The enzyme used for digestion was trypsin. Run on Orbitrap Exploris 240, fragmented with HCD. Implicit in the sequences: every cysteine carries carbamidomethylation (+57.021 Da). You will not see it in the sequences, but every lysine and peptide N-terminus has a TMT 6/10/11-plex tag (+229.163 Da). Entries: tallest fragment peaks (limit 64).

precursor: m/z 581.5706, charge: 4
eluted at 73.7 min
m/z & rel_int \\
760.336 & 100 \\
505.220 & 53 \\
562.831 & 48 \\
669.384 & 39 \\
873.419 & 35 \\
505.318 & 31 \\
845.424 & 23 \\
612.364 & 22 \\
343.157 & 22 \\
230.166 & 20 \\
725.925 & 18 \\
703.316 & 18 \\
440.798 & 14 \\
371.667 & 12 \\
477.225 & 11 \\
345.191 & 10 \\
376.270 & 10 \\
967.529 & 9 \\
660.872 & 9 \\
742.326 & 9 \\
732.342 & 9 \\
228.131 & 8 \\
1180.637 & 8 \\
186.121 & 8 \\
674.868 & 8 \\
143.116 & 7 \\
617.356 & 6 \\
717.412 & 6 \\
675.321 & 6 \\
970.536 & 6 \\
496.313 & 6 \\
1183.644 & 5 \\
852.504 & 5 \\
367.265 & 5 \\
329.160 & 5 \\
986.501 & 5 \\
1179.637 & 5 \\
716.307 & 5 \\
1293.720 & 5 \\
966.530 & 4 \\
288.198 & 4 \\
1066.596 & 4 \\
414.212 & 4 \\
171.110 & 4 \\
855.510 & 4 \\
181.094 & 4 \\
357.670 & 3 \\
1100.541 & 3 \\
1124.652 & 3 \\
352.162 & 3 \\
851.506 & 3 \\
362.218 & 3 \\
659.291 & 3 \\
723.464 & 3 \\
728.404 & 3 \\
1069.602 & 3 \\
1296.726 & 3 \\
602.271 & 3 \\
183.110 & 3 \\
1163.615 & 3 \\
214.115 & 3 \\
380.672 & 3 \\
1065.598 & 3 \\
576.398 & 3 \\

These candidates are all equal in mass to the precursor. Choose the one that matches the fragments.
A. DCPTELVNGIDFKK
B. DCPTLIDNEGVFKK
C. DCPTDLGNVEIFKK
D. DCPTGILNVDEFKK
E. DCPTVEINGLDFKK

D
Ion matches (b and y): 7 for A, 7 for B, 7 for C, 17 for D and 7 for E.

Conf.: 0.99
Labelled peaks:
- 143.12: int(GI-CO)
- 171.11: int(GI)
- 186.12: int(NV-CO)
- 214.12: int(NV)
- 228.13: int(LN)
- 230.17: cleaved tag
- 345.19: b1
- 367.27: y2(2+)
- 376.27: y1
- 440.80: y3(2+)
- 477.23: a2
- 496.31: y4-H2O(2+)
- 505.22: b2
- 505.32: y4(2+)
- 562.83: y5(2+)
- 602.27: b3
- 612.36: y6(2+)
- 660.87: y7-NH3(2+)
- 669.38: y7(2+)
- 675.32: a4
- 703.32: b4
- 717.41: y8-NH3(2+)
- 725.93: y8(2+)
- 732.34: a5
- 742.33: b5-H2O
- 760.34: b5
- 845.42: a6
- 873.42: b6
- 986.50: b7
- 1100.54: b8
- 1124.65: y5